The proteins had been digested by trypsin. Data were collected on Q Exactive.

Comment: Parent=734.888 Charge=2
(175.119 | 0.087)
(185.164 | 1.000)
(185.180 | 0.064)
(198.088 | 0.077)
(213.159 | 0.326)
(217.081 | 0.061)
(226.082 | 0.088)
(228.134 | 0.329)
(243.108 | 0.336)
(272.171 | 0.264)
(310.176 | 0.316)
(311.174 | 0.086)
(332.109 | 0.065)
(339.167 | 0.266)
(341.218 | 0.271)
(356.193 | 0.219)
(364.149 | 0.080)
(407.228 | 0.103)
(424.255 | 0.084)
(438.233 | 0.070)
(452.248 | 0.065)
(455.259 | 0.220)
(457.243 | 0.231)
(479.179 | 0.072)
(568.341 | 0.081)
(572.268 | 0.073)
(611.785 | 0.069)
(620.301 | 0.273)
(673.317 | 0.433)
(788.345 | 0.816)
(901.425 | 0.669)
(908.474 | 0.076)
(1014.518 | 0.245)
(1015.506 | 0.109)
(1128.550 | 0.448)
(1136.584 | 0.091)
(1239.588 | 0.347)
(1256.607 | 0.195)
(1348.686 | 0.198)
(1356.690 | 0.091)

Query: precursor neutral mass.
1467.761 Da, obtained as 2 × (m/z − 1.00728).

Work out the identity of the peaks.
y2 310.176; y3 457.243; y4 572.268; y5 673.317; y6 788.345; y7 901.425; y8 1014.518; y9 1128.550; y10 1256.607; b2 213.159; b3 341.218; b4 455.259; b5 568.341; y10-NH3 1239.588; y10-NH3²⁺ 620.301; b4-NH3 438.233; a2 185.164; internal DT 217.081; internal VQ 228.134; internal QN 243.108; internal DTD 332.109; internal QNL 356.193; internal TDF 364.149; internal DTDF 479.179

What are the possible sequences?
IVQNLLDTDFYK (99%)

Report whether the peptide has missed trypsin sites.
Zero.